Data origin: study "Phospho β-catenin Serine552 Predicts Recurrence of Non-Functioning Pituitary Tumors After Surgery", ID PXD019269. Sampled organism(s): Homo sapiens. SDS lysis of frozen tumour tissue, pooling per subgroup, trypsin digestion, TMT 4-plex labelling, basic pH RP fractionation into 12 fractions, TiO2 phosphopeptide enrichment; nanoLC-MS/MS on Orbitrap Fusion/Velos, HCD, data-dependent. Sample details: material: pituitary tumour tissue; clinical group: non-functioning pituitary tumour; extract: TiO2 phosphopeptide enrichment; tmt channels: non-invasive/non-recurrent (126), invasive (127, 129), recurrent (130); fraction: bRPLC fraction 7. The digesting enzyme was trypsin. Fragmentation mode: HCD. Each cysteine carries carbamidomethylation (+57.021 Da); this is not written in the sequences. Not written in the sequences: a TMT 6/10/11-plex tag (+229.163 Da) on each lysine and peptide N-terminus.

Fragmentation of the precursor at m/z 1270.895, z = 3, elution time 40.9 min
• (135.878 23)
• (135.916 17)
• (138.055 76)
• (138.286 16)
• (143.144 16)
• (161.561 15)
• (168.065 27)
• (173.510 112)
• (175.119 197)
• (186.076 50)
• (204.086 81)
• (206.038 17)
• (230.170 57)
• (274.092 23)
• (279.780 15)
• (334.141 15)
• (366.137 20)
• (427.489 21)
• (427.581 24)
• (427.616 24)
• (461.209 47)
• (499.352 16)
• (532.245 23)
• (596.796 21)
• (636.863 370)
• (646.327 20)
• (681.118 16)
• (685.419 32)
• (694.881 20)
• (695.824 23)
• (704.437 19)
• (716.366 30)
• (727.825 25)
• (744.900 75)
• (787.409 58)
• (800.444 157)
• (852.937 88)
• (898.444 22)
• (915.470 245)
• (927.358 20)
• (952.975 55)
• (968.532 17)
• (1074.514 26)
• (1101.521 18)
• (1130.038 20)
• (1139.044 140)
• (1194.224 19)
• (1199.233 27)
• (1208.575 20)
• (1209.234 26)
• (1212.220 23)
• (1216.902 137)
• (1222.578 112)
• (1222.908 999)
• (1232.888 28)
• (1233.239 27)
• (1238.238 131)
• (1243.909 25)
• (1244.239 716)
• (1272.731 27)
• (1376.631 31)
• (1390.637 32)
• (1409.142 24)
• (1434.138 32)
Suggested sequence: LRGEDDY(ph)NM(ox)DENEAESETDKQAALAGNDR
Confidence: tentative
Runners-up: LRGEDDYNM(ox)DENEAES(ph)ETDKQAALAGNDR - speculative
From protein: Golgi membrane protein 1 (GOLM1, Q8NBJ4)
Protein positions: 345-373
Organism: Homo sapiens
Fragment annotation for the first candidate: 175.119: y1 +R; 461.209: y4 +GND; 532.245: y5 +A; 716.366: y7 +AL; 787.409: y8 +A; 1272.731: y10 +KQ; 636.863: y10^2; 744.900: y12^2 +TD; 852.937: y14^2 +SE; 952.975: y16^2 +AE; 1074.514: y18^2 +NE; 1139.044: y19^2 +E; 499.352: b2 +LR; 685.419: b4 +GE; 800.444: b5 +D; 915.470: b6 +D; 1130.038: y19-H2O^2; 898.444: b6-NH3; 1238.238: prec-H3PO4^3; 230.170: intact tag